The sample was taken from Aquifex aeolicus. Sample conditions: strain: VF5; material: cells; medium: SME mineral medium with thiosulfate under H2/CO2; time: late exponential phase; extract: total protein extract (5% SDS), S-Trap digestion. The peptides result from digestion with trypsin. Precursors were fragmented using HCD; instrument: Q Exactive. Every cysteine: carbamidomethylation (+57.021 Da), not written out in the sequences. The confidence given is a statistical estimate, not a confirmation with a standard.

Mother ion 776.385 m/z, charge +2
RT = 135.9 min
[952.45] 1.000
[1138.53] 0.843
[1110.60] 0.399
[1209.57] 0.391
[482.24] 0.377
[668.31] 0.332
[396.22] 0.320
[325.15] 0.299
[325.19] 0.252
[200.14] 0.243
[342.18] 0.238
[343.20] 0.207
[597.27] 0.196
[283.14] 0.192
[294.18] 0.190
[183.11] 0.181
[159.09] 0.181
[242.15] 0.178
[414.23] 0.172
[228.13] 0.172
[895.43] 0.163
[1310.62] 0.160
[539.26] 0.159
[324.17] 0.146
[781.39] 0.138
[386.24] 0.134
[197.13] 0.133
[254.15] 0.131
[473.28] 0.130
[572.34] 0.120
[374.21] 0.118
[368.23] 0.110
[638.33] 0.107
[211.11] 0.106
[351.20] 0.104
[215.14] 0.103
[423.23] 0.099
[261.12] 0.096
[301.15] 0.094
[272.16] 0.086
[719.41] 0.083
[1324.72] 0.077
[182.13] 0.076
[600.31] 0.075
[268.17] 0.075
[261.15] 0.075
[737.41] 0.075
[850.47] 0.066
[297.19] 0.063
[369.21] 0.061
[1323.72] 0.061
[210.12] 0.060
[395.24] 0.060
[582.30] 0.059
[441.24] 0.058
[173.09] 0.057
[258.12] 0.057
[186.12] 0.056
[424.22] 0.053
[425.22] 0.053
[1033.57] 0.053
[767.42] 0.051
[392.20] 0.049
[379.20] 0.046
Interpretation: AGLTAWGNIADGMFK - 99%
PTMs: none
Molecular formula: C70H106N18O20S
Monoisotopic mass: 1550.7551 Da
Explained intensity: 62%
Cleavages seen: 11 of 14
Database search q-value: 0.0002
Cleavage: one end was not made by the enzyme
Order not fixed by the main ion series: A1-L3, F14-K15
Peak labels: 294.18 y2; 425.22 y3; 482.24 y4; 597.27 y5; 668.31 y6; 781.39 y7; 895.43 y8; 952.45 y9; 1138.53 y10; 1209.57 y11; 1310.62 y12; 242.15 b3; 343.20 b4; 414.23 b5; 600.31 b6; 325.19 b4-H2O; 396.22 b5-H2O; 582.30 b6-H2O; 386.24 a5; 173.09 internal TA; 197.13 internal LT-H2O; 200.14 internal NI-CO; 215.14 internal LT; 228.13 internal NI; 254.15 internal GLT-H2O; 258.12 internal AW; 272.16 internal GLT; 159.09 W immonium